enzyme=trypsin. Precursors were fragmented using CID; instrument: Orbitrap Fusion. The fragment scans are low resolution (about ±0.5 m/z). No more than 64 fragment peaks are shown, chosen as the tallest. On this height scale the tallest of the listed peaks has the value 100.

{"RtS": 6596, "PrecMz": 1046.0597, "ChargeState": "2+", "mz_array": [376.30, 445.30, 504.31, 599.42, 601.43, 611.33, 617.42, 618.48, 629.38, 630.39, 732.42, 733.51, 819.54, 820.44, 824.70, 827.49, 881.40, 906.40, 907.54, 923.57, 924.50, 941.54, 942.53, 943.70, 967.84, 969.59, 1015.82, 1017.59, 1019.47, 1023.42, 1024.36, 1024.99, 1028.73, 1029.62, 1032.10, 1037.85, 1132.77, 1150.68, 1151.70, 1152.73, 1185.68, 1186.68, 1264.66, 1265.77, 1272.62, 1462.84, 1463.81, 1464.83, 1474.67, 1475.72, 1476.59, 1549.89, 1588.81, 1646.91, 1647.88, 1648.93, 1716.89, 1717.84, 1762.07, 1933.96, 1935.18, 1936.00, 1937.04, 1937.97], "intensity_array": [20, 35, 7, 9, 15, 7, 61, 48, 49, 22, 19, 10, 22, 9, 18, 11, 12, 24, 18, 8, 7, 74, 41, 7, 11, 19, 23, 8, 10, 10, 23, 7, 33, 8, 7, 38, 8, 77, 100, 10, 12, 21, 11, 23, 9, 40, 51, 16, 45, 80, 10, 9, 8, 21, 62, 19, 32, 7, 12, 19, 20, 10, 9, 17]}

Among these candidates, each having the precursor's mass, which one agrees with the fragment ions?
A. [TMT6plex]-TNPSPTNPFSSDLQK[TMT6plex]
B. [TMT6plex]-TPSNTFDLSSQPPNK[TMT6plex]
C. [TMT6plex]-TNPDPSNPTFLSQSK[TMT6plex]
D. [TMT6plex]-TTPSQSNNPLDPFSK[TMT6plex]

Select A ([TMT6plex]-TNPSPTNPFSSDLQK[TMT6plex]).

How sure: almost certain, 99%
What each peak is: 376.30 (y1+); 504.31 (y2+); 617.42 (y3+); 732.42 (y4+); 819.54 (y5+); 906.40 (y6+); 1150.68 (y8+); 1264.66 (y9+); 1462.84 (y11+); 1549.89 (y12+); 1646.91 (y13+); 445.30 (b2+); 629.38 (b4+); 827.49 (b6+); 941.54 (b7+); 1185.68 (b9+); 1272.62 (b10+); 1474.67 (b12+); 599.42 (y3-H2O+); 1132.77 (y8-H2O+); 611.33 (b4-H2O+); 923.57 (b7-H2O+); 601.43 (a4+); 630.39 (b4+ M+1); 733.51 (y4+ M+1); 820.44 (y5+ M+1); 907.54 (y6+ M+1); 942.53 (b7+ M+1)